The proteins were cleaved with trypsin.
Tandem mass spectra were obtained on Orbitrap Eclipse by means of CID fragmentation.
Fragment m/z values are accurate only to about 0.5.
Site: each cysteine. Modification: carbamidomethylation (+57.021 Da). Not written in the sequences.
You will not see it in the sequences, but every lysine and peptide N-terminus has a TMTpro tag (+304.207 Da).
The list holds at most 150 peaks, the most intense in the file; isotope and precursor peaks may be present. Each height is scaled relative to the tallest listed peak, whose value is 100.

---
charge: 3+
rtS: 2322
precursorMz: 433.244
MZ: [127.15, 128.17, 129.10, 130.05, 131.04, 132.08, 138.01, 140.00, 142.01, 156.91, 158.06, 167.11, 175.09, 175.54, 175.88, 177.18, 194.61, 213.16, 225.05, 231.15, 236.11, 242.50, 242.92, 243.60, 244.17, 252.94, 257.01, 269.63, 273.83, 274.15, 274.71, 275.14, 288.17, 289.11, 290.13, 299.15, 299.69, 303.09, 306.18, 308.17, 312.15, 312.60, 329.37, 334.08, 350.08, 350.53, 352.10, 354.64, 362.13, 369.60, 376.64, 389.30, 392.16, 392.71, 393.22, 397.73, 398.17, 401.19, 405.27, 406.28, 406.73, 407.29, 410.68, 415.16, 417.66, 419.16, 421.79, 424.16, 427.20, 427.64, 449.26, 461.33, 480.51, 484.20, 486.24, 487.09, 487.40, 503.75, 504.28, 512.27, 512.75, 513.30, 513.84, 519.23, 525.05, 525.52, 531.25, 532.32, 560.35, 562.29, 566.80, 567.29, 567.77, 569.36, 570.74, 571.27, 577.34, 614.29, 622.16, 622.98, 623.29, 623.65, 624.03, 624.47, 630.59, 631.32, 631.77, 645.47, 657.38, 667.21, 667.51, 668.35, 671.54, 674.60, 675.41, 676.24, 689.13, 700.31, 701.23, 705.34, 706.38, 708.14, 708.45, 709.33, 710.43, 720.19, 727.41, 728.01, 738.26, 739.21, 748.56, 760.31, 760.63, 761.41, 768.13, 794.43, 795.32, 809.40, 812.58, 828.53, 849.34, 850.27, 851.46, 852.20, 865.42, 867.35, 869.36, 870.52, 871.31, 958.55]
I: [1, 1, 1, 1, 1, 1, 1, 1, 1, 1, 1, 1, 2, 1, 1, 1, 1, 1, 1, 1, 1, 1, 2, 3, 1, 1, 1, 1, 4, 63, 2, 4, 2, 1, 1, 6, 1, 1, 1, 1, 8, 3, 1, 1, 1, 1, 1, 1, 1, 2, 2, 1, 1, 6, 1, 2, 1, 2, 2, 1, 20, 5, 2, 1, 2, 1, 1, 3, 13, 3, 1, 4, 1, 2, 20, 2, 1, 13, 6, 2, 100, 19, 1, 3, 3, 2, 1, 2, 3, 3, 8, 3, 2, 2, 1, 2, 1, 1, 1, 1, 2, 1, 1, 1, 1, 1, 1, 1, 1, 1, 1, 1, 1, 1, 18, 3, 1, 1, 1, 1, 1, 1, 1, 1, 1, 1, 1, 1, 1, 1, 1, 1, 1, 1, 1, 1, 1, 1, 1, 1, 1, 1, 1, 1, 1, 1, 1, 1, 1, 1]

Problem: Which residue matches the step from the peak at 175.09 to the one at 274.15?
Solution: Delta = 99.06; match: valine (V) (residue mass 99.07).

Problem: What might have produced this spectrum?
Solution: GVVDHPDVR
Match confidence: near certain, 99%
Runners-up: -

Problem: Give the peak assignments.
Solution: 175.09 y1, 243.60 y4++, 274.15 y2, 312.15 y5++, 406.73 b5++, 427.20 parent-H2O+++, 461.33 b2, 486.24 y4, 487.09 y4 iso1, 503.75 b7-H2O++, 512.75 b7++, 532.32 a3, 560.35 b3, 562.29 b8++, 675.41 b4, 676.24 b4 iso1

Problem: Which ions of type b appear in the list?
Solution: b2, b3, b4, b5, b7 and b8.